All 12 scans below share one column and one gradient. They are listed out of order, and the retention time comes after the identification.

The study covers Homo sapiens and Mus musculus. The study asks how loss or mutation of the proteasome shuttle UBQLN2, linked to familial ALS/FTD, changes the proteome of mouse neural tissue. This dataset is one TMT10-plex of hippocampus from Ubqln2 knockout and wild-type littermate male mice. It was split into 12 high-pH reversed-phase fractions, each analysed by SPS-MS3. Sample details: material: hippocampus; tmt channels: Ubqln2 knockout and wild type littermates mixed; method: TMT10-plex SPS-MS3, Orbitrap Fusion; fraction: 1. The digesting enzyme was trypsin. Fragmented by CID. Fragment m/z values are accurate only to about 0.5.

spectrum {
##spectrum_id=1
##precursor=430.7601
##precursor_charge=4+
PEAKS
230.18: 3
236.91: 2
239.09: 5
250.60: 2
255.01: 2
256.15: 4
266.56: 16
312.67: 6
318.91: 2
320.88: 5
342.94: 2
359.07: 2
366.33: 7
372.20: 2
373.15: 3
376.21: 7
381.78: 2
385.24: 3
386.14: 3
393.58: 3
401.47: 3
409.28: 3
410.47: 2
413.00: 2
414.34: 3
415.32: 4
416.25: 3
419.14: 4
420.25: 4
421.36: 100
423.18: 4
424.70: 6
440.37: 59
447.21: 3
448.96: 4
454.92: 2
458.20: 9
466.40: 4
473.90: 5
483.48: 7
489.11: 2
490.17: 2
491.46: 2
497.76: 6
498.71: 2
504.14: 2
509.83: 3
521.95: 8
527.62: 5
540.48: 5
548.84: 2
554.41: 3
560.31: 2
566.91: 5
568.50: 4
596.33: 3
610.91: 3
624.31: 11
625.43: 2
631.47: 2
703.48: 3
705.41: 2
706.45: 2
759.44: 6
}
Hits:
  (tmt)-RNILDVRPPASPR	99%
Peak labels: y6 (624.31); y8(2+) (440.37); b5(2+) (421.36); y6+i (625.43)
Recorded at 39.3 min

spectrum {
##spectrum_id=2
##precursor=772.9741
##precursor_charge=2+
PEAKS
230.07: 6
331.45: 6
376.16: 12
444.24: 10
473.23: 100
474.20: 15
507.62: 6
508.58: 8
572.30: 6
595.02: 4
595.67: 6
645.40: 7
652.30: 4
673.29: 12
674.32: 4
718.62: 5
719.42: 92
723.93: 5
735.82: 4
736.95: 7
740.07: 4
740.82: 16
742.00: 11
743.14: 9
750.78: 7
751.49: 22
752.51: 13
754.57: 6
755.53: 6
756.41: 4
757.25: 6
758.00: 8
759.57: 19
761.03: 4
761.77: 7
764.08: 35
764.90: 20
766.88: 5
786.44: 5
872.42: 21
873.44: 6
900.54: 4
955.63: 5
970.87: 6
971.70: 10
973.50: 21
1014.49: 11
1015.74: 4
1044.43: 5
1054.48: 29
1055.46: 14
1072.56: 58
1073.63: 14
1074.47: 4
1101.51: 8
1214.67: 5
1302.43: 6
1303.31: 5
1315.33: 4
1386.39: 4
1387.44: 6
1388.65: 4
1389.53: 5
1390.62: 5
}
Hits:
  (tmt)-TLSNNITVPK(tmt)	99%
Peak labels: y1 (376.16); y2 (473.23); y3 (572.30); y4 (673.29); y5 (786.44); y6 (900.54); y7 (1014.49); y8 (1101.51); y9 (1214.67); b2 (444.24); b4 (645.40); b6 (872.42); b7 (973.50); b8 (1072.56); b8-H2O (1054.48); precursor-H2O(2+) (764.08); y2+i (474.20); y4+i (674.32); b6+i (873.44); b8-H2O+i (1055.46); b8+i (1073.63)
Recorded at 60.7 min

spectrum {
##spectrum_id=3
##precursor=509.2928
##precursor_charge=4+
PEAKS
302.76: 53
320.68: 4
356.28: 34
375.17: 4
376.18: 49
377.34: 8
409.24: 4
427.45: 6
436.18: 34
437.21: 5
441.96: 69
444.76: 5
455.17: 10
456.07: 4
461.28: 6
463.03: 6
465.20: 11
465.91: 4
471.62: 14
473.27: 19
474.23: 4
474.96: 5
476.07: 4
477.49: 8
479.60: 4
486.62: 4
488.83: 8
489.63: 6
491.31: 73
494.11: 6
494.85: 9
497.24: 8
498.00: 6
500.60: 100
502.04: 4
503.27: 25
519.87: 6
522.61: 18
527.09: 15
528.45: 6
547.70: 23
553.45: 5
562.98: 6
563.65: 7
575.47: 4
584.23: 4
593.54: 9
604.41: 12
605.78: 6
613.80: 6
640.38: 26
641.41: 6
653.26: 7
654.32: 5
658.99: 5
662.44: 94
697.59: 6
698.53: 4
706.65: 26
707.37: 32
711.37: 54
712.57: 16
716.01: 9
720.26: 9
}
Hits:
  (tmt)-ILALAPTFEMNPMK(tmt)	99%
Peak labels: y1 (376.18); y3 (604.41); y3(2+) (302.76); y9(2+) (662.44); b4 (640.38); b5 (711.37); b7(2+) (455.17); b9(2+) (593.54); b11(2+) (716.01); y1+i (377.34); b4+i (641.41)
Recorded at 143.9 min

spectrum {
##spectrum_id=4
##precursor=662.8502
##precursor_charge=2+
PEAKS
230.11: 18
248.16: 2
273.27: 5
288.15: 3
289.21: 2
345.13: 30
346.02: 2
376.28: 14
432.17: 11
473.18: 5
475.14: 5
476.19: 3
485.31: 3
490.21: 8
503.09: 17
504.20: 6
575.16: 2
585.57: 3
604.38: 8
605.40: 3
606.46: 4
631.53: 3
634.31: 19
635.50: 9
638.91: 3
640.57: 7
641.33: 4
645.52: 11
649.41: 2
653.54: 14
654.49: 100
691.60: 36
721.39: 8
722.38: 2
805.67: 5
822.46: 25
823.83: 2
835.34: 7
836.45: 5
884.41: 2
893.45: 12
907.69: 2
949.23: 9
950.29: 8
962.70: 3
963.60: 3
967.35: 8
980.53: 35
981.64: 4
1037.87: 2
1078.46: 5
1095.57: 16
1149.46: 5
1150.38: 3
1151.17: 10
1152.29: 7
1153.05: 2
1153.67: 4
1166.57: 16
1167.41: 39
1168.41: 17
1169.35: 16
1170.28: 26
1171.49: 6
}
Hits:
  (tmt)-DSAMSNNK(tmt)	99%
Peak labels: y1 (376.28); y2 (490.21); y3 (604.38); y4 (691.60); y5 (822.46); y6 (893.45); y7 (980.53); b1 (345.13); b2 (432.17); b3 (503.09); b4 (634.31); b5 (721.39); b6 (835.34); b7 (949.23); b3-H2O (485.31); a3 (475.14); b3+i (504.20); y3+i (605.40); b4+i (635.50); b5+i (722.38); b6+i (836.45); y7+i (981.64)
Recorded at 9.3 min

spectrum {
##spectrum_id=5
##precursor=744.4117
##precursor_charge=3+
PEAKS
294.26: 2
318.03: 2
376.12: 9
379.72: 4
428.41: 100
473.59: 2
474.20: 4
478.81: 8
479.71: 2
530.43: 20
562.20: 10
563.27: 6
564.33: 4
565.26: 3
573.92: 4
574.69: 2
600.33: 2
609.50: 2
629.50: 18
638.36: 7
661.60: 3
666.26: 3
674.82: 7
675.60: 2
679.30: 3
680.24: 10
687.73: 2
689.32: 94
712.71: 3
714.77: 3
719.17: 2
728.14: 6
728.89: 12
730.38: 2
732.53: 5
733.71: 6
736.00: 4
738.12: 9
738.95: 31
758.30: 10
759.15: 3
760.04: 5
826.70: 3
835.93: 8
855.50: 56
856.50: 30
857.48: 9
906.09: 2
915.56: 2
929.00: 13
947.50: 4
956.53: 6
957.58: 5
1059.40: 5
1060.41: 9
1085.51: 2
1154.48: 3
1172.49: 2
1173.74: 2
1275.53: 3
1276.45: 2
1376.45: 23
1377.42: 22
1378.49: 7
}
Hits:
  (tmt)-QELSQMLSETPPVWK(tmt)	99%
Peak labels: y1 (376.12); y2 (562.20); y4 (758.30); y4(2+) (379.72); y5 (855.50); y5(2+) (428.41); y6 (956.53); y6(2+) (478.81); y7 (1085.51); y8 (1172.49); b3 (600.33); b7 (1059.40); b7(2+) (530.43); b8(2+) (573.92); b9 (1275.53); b9(2+) (638.36); b10 (1376.45); b10(2+) (689.32); y8-H2O (1154.48); b9-H2O(2+) (629.50); b10-H2O(2+) or b10-NH3(2+) (680.24); y4+i (759.15); y5+i (856.50); b9+i (1276.45); b10+i (1377.42)
Recorded at 137.3 min

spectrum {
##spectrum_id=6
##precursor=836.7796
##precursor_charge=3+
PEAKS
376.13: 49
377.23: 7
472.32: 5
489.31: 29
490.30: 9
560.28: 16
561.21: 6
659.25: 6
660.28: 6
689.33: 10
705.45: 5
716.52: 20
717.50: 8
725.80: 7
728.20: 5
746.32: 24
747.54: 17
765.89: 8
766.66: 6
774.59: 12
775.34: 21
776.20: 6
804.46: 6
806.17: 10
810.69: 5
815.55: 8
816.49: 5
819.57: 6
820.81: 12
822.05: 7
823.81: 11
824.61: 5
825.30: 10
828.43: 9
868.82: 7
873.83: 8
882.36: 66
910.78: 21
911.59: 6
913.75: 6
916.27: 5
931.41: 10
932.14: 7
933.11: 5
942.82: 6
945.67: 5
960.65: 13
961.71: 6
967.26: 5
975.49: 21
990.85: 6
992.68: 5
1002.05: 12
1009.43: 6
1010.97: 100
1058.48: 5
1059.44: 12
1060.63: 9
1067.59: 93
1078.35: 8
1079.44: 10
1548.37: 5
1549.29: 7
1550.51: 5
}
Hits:
  (tmt)-ELGEDSAFGNSLVDVGEALK(tmt)	99%
Peak labels: y1 (376.13); y2 (489.31); y3 (560.28); y4 (689.33); y5 (746.32); y7 (960.65); y8 (1059.44); y14(2+) (825.30); b7 (931.41); b8 (1078.35); b13(2+) (775.34); b15(2+) (882.36); b16(2+) (910.78); b18(2+) (1010.97); y6-NH3 (828.43); b13-H2O(2+) (765.89); b14-H2O(2+) or b14-NH3(2+) (823.81); y1+i (377.23); y2+i (490.30); y3+i (561.21); y7+i (961.71); y8+i (1060.63)
Recorded at 142.5 min

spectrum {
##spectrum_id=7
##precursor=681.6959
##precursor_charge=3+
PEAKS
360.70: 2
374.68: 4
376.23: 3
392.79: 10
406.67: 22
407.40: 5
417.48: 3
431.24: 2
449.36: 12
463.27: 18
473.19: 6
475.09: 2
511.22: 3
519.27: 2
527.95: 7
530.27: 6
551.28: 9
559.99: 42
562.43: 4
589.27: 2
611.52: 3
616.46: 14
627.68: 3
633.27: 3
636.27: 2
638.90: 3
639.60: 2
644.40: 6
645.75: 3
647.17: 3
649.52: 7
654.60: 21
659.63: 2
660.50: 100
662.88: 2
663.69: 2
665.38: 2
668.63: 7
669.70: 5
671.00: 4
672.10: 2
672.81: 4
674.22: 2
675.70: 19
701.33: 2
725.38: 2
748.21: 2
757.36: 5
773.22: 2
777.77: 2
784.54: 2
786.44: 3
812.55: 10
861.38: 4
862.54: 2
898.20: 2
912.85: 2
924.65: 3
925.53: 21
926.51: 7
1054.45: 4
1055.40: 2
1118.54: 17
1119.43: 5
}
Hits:
  (tmt)-GQM(ox)LHIPTM(ox)ENGPK(tmt)	99%
Peak labels: y1 (376.23); y2 (473.19); y3 (530.27); y4 (644.40); y8 (1118.54); y8(2+) (559.99); y9(2+) (616.46); b5 (812.55); b5(2+) (406.67); b6 (925.53); b6(2+) (463.27); b11(2+) (757.36); y8-NH3(2+) or y8-H2O(2+) (551.28); b6+i (926.51); y8+i (1119.43)
Recorded at 39.6 min

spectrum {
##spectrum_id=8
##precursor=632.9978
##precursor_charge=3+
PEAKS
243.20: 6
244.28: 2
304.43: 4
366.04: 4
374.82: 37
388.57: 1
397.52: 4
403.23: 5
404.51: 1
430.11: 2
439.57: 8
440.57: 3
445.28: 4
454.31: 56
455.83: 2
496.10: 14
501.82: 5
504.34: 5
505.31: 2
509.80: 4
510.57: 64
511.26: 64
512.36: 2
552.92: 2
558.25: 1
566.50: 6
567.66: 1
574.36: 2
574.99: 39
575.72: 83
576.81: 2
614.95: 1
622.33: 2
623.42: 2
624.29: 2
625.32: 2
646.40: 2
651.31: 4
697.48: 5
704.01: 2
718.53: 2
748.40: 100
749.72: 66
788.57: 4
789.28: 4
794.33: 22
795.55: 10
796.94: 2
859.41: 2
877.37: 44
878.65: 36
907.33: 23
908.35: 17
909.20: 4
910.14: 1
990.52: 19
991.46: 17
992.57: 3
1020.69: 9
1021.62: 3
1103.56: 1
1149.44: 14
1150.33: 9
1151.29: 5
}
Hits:
  (tmt)-SSSTSDILEPFTVER	99%
Peak labels: y3 (403.23); y4 (504.34); y5 (651.31); y6 (748.40); y6(2+) (374.82); y7 (877.37); y7(2+) (439.57); y8 (990.52); y8(2+) (496.10); y9 (1103.56); b6 (794.33); b7 (907.33); b7(2+) (454.31); b8 (1020.69); b8(2+) (511.26); b9 (1149.44); b9(2+) (575.72); b11(2+) (697.48); y7-H2O (859.41); b7-H2O(2+) (445.28); b8-H2O(2+) (501.82); b9-H2O(2+) (566.50); b13-H2O(2+) (788.57); y4+i (505.31); b8+i (1021.62); b9+i (1150.33)
Recorded at 88.4 min

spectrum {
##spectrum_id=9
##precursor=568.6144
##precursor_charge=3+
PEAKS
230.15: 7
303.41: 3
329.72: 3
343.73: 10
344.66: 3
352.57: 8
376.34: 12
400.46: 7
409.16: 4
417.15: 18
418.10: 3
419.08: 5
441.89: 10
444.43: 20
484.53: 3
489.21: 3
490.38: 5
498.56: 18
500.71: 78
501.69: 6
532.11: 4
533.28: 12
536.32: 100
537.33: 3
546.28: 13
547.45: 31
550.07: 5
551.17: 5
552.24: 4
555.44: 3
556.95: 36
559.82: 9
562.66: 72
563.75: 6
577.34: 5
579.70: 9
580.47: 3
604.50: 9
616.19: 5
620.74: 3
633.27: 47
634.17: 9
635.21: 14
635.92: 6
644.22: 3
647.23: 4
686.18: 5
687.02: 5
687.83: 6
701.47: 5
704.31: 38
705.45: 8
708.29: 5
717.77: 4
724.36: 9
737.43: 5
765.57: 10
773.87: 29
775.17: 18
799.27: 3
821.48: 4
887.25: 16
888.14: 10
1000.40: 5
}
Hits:
  (tmt)-M(ox)FAEYLASENQR	99%
Peak labels: y3 (417.15); y4 (546.28); y5 (633.27); y6 (704.31); y6(2+) (352.57); y7(2+) (409.16); y9(2+) (555.44); b4 (724.36); b5 (887.25); b5(2+) (444.43); b6 (1000.40); b6(2+) (500.71); b7(2+) (536.32); b8(2+) (579.70); b10(2+) (701.47); b11(2+) (765.57); y6-H2O(2+) (343.73); b3-H2O (577.34); b9-H2O(2+) (635.21); precursor-H2O(3+) (562.66); y3+i (418.10); y5+i (634.17); y6+i (705.45); b5+i (888.14)
Recorded at 53.8 min

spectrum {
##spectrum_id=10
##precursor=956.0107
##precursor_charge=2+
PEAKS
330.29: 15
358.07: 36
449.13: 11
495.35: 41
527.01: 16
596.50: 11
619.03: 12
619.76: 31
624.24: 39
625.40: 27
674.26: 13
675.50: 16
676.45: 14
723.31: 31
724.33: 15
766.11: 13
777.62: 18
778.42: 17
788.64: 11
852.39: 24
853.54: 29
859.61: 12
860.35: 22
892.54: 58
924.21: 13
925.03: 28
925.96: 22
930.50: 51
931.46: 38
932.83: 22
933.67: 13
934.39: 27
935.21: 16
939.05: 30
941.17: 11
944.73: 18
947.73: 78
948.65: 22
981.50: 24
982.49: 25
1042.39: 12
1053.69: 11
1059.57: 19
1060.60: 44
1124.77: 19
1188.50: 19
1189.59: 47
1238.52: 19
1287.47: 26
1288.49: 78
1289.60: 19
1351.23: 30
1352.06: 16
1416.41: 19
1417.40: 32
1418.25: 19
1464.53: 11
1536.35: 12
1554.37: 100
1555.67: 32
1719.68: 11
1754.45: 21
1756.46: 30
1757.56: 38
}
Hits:
  (tmt)-QHEVEEAANILTATR	99%
Peak labels: y6 (674.26); y8 (859.61); y9 (930.50); y10 (1059.57); y11 (1188.50); y12 (1287.47); y13 (1416.41); y14(2+) (777.62); b1 (358.07); b2 (495.35); b3 (624.24); b4 (723.31); b5 (852.39); b6 (981.50); y10-NH3 (1042.39); b14-NH3 (1719.68); a1 (330.29); b4+i (724.33); y9+i (931.46)
Recorded at 63.2 min

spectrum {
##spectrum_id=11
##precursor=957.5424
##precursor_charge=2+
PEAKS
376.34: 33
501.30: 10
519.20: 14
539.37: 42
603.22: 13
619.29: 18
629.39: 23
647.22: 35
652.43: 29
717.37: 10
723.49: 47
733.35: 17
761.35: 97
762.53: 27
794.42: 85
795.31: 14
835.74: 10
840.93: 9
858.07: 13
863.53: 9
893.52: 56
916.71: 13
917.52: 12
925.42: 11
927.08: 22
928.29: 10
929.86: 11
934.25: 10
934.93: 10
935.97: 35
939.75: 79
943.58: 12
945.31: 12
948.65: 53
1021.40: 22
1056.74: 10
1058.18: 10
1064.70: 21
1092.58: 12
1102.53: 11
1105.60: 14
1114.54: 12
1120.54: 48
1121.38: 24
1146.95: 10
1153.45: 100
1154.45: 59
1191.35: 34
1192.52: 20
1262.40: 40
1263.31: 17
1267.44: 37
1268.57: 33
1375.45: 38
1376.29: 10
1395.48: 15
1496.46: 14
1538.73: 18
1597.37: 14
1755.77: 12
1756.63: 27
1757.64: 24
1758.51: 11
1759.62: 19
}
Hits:
  (tmt)-STTQNPYVAALYK(tmt)	99%
Peak labels: y1 (376.34); y2 (539.37); y3 (652.43); y4 (723.49); y5 (794.42); y6 (893.52); y7 (1056.74); y8 (1153.45); y9 (1267.44); y10 (1395.48); b3 (519.20); b4 (647.22); b5 (761.35); b7 (1021.40); b8 (1120.54); b9 (1191.35); b10 (1262.40); b11 (1375.45); b12 (1538.73); b3-H2O (501.30); b4-H2O (629.39); b8-H2O (1102.53); a4 (619.29); a5 (733.35); a8 (1092.58); precursor-H2O(2+) (948.65); b5+i (762.53); y5+i (795.31); b8+i (1121.38); y8+i (1154.45); b9+i (1192.52); b10+i (1263.31); y9+i (1268.57); b11+i (1376.29)
Recorded at 75.5 min

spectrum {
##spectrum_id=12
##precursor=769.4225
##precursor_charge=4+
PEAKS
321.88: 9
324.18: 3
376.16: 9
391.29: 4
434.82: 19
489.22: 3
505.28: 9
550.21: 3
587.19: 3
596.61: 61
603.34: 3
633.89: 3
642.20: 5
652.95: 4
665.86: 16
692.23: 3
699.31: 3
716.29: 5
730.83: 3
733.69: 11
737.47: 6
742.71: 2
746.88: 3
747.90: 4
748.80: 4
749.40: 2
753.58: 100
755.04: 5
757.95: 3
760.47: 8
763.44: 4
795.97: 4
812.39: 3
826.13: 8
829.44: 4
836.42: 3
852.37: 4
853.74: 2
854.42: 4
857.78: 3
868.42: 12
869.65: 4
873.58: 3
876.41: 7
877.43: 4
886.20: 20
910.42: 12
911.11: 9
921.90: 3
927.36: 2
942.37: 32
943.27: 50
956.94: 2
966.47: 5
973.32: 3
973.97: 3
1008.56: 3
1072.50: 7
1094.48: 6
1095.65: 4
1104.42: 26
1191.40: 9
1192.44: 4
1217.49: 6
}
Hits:
  (tmt)-EEM(ox)GALPK(tmt)PETILPPEPEHEK(tmt)	99%
Peak labels: y1 (376.16); y2 (505.28); y3(2+) (321.88); y5 (868.42); y5(2+) (434.82); y7 (1094.48); y8(2+) (596.61); y15(3+) (733.69); b4 (692.23); b5 (763.44); b6 (876.41); b8(2+) (665.86); b11(2+) (829.44); b12(2+) (886.20); b13(2+) (942.37); b16(2+) (1104.42); b6+i (877.43); y7+i (1095.65)
Recorded at 80.9 min